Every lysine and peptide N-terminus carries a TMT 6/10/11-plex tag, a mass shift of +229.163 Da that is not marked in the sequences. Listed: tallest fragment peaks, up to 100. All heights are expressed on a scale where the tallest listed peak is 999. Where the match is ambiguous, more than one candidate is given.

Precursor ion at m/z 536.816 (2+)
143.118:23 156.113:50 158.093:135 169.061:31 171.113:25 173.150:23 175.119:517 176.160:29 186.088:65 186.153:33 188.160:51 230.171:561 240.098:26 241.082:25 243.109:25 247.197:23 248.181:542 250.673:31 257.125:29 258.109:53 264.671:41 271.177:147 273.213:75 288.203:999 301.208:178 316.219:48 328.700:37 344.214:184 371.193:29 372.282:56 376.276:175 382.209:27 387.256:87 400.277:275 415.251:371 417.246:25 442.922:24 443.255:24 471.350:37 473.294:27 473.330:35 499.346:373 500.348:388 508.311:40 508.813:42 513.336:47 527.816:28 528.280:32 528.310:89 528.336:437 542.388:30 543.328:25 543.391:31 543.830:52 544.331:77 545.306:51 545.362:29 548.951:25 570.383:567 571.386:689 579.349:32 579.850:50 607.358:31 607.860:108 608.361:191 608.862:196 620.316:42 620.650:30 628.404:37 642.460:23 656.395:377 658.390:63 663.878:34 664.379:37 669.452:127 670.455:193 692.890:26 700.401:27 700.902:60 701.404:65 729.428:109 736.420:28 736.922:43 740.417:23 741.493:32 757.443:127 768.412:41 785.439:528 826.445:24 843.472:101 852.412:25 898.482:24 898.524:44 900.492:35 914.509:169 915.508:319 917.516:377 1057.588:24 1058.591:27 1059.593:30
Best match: NAIQELR
Confidence: 90%
PTMs: only the fixed ones
Monoisotopic mass: 1071.6239 Da
Share of listed intensity explained: 42%
Bond coverage: 6 of 6
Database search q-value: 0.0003
Source protein: Muscle-specific protein 300 kDa (Msp300, M9MRD1)
Observed mass: 1071.617 Da
Residues the ladder does not order: none
Peak identities:
| m/z | ion |
|---|---|
| 175.119 | y1 |
| 288.203 | y2 |
| 417.246 | y3 |
| 545.306 | y4 |
| 658.390 | y5 |
| 729.428 | y6 |
| 344.214 | b1 |
| 415.251 | b2 |
| 528.336 | b3 |
| 656.395 | b4 |
| 785.439 | b5 |
| 898.524 | b6 |
| 158.093 | y1-NH3 |
| 271.177 | y2-NH3 |
| 528.280 | y4-NH3 |
| 768.412 | b5-NH3 |
| 316.219 | a1 |
| 387.256 | a2 |
| 628.404 | a4 |
| 757.443 | a5 |
| 527.816 | p-H2O^2 |
| 528.310 | p-NH3^2 |
| 371.193 | internal IQE |
| 230.171 | tag ion |

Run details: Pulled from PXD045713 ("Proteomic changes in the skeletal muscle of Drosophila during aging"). Taxon: Drosophila melanogaster. Experimental condition: run type: fraction series; strain: w1118; material: thorax (skeletal muscle), male; mixed conditions: age 1 week and 8 weeks; fraction: 12. Digestion of the proteins employed trypsin. Note that the data were acquired on Orbitrap Fusion with HCD fragmentation.